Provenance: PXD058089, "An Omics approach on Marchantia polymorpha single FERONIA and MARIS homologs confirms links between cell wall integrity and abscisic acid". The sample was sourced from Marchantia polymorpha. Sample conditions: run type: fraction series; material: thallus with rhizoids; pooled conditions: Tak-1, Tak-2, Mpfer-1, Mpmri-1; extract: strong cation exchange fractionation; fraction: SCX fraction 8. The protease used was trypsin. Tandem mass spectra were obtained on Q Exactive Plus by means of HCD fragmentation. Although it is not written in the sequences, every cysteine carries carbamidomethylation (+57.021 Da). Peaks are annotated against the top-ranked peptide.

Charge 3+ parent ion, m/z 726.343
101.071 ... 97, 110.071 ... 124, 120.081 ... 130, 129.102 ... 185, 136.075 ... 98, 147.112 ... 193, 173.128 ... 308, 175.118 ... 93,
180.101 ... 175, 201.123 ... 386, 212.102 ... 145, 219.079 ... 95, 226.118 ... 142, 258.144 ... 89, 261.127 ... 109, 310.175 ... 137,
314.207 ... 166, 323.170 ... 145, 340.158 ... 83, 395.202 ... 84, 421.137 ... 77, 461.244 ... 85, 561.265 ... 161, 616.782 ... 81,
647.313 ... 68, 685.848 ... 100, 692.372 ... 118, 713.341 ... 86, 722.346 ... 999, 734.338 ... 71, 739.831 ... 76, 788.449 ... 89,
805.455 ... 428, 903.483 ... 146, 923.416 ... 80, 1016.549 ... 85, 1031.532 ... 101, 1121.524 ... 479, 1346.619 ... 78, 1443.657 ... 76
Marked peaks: 722.346 [y12++], 1121.524 [y9], 201.123 [b2], 173.128 [a2], 147.112 [y1], 129.102 [y1-H2O], 314.207 [b3], 561.265 [y9++], 323.170 [PPQ internal], 226.118 [PQ internal], 310.175 [y2], 120.081 [immonium F], 110.071 [immonium H], 261.127 [LM[+15.9949] internal], 136.075 [immonium Y], 101.071 [immonium Q], 219.079 [M[+15.9949]A internal], 713.341 [y12-H2O++], 461.244 [b4], 616.782 [y10-NH3++], 923.416 [y7], 421.137 [M[+15.9949]ASD internal], 734.338 [b7], 647.313 [y5]
Interpretation: SLLM[+15.9949]ASDPPQPTFEHAEYK [secure, 99%]
Elemental formula: C97H145N23O32S
Theoretical neutral mass: 2176.0147 Da
Explained intensity: 70%
Backbone bonds with an ion: 9 of 18
Observed mass: 2176.007 Da
Order not shown by the fragments: S1-L2, A5-D7, P8-Q10, P11-T12, F13-E14, H15-E17